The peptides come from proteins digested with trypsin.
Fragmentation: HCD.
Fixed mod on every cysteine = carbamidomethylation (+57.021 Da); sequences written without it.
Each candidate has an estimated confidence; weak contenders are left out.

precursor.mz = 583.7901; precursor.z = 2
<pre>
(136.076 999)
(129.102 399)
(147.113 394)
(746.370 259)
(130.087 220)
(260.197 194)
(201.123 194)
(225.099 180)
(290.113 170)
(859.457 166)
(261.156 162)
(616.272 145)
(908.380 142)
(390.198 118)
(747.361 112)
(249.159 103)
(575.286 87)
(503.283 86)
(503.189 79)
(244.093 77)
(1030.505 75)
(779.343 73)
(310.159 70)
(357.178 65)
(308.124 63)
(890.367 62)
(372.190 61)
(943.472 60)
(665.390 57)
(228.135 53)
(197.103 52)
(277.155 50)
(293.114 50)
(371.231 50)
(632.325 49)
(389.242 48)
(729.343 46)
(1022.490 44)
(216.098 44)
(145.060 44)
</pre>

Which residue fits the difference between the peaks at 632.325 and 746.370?
Peak-to-peak difference 114.045; matches asparagine (N), residue mass 114.043.

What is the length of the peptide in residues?
It contains 10 residues.

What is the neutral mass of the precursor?
Subtract 1.00728 from the m/z and multiply the result by 2: 1165.566 Da.

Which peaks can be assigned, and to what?
| m/z | ion |
|---|---|
| 147.113 | y1 +K |
| 261.156 | y2 +N |
| 390.198 | y3 +E |
| 503.283 | y4 +I |
| 632.325 | y5 +E |
| 746.370 | y6 +N |
| 859.457 | y7 +L |
| 145.060 | b2 +GS |
| 308.124 | b3 +Y |
| 129.102 | y1-H2O |
| 130.087 | y1-NH3 |
| 372.190 | y3-H2O |
| 729.343 | y6-NH3 |
| 290.113 | b3-H2O |
| 216.098 | internal NE-CO |
| 228.135 | internal LN |
| 244.093 | internal NE |
| 249.159 | internal YL-CO |
| 277.155 | internal YL |
| 357.178 | internal LNE |
| 136.076 | immonium Y |

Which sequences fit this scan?
GSYLNEIENK (confidence 0.99)